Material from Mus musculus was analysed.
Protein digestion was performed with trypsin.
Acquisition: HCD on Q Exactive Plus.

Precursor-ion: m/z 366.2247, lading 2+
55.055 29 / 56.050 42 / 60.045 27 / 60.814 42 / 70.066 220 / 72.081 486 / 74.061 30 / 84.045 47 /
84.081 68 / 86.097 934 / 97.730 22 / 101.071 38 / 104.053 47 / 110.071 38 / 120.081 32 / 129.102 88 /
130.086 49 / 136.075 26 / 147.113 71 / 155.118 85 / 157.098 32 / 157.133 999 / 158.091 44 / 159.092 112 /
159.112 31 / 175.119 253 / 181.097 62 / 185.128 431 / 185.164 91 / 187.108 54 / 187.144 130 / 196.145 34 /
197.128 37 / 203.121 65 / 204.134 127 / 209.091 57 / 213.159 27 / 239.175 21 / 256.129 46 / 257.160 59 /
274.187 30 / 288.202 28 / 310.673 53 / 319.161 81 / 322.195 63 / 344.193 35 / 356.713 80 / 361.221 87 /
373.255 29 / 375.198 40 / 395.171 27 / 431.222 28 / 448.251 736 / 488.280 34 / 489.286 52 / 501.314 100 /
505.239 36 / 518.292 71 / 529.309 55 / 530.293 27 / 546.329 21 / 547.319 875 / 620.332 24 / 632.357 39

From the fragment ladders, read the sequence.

The precursor m/z of 366.2247 at charge 2+ translates to a neutral mass of 730.435 Da.

y-ion series, C-terminus onward, starting at 19.018 (water plus a proton):
y1 175.119: +156.101 = R
y2 274.187: +99.068 = V
y3 361.221: +87.034 = S
y4 448.251: +87.030 = S
y5 547.319: +99.068 = V
Step from the last y ion to MH+: 184.12 = a gap, perhaps A + L/I

Combined: [184.12]VSSVR. These steps give only the mass of each gap.

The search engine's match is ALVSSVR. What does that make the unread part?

184.12 = AL (calculated 184.121)
Total: 730.434 Da calculated, 730.435 Da from the precursor.

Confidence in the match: very strong
Fragment annotation: {"Imm-S": 60.045, "Imm-V": 72.081, "Imm-L/I": 86.097, "a2+": 157.133, "y1-NH3+": 158.091, "int VS-CO": 159.112, "y1+": 175.119, "b2+": 185.128, "int LV-CO": 185.164, "int VS": 187.108, "int LV": 213.159, "y2-NH3+": 257.160, "y2+": 274.187, "y6-NH3++": 322.195, "y3-NH3+": 344.193, "y3+": 361.221, "y4-NH3+": 431.222, "y4+": 448.251, "y5-H2O+": 529.309, "y5-NH3+": 530.293, "y5+": 547.319}